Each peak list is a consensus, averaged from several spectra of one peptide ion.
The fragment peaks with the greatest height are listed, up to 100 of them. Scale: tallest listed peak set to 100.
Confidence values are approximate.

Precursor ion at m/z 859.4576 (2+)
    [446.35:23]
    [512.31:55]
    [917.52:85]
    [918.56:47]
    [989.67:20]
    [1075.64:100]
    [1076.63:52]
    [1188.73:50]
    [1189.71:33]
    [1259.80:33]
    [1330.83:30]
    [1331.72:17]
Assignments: 446.35 [y4+] | 917.52 [y10+] | 1075.64 [y12+ +SA] | 1188.73 [y13+ +L] | 1259.80 [y14+ +A] | 1330.83 [y15+ +A] | 512.31 [b7-H2O+] | 918.56 [y10+ M+1] | 1076.63 [y12+ M+1] | 1189.71 [y13+ M+1] | 1331.72 [y15+ M+1]
Leading candidate: SASAAAALSAGQGSAATVVK, 90%
Modified residues: none
Chemical formula: C71H124N22O27
Explained intensity: 96%

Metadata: The origin of the sample is Zea mays. Fragmentation mode: HCD. Low-resolution MS/MS; allow 0.5 m/z on fragment masses.